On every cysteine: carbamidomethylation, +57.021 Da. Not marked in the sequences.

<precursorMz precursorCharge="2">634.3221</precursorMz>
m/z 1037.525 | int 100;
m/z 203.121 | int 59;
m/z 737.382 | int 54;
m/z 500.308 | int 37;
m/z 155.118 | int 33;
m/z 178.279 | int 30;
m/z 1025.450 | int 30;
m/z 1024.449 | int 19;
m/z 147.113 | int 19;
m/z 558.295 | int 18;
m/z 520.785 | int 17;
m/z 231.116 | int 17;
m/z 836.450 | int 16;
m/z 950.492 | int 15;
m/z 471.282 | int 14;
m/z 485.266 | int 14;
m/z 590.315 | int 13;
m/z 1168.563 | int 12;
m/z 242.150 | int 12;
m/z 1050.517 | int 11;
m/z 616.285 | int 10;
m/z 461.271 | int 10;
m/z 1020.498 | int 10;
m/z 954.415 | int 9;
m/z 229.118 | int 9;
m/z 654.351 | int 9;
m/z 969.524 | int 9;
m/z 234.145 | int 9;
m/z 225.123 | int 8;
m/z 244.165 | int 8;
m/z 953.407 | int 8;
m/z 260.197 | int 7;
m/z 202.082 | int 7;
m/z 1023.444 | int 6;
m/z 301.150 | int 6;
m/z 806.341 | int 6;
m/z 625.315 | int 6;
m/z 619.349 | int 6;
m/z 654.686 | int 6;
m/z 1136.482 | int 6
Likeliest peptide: VMSNVFENLSK
Confidence: 0.99
Alternatives: nothing close
Modified residues: none
Molecular formula: C55H90N14O18S
Monoisotopic mass: 1266.6278 Da
Precursor error: +1.4 ppm
Share of listed intensity explained: 51%
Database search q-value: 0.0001
From protein: Centlein (CNTLN, Q9NXG0)
Taxon: Homo sapiens
Neutral mass: 1266.630 Da
Order not shown by the fragments: N8-L9
Fragment annotation:
m/z 1037.525 | int 100 | label y9;
m/z 203.121 | int 59 | label a2;
m/z 737.382 | int 54 | label y6;
m/z 500.308 | int 37 | label n/a;
m/z 155.118 | int 33 | label n/a;
m/z 178.279 | int 30 | label n/a;
m/z 1025.450 | int 30 | label n/a;
m/z 1024.449 | int 19 | label n/a;
m/z 147.113 | int 19 | label y1;
m/z 558.295 | int 18 | label n/a;
m/z 520.785 | int 17 | label n/a;
m/z 231.116 | int 17 | label b2;
m/z 836.450 | int 16 | label y7;
m/z 950.492 | int 15 | label y8;
m/z 471.282 | int 14 | label n/a;
m/z 485.266 | int 14 | label n/a;
m/z 590.315 | int 13 | label y5;
m/z 1168.563 | int 12 | label y10;
m/z 242.150 | int 12 | label n/a;
m/z 1050.517 | int 11 | label n/a;
m/z 616.285 | int 10 | label n/a;
m/z 461.271 | int 10 | label y4;
m/z 1020.498 | int 10 | label y9-NH3;
m/z 954.415 | int 9 | label n/a;
m/z 229.118 | int 9 | label n/a;
m/z 654.351 | int 9 | label n/a;
m/z 969.524 | int 9 | label n/a;
m/z 234.145 | int 9 | label y2;
m/z 225.123 | int 8 | label n/a;
m/z 244.165 | int 8 | label n/a;
m/z 953.407 | int 8 | label n/a;
m/z 260.197 | int 7 | label n/a;
m/z 202.082 | int 7 | label internal SN;
m/z 1023.444 | int 6 | label n/a;
m/z 301.150 | int 6 | label internal SNV;
m/z 806.341 | int 6 | label n/a;
m/z 625.315 | int 6 | label parent-H2O++;
m/z 619.349 | int 6 | label n/a;
m/z 654.686 | int 6 | label n/a;
m/z 1136.482 | int 6 | label n/a

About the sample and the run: Organisms in this study: Homo sapiens and Mus musculus. Recorded for this sample: genotype: JMJD5 wild type. Enzyme: trypsin. Acquisition details: instrument Orbitrap Fusion Lumos, fragmentation HCD.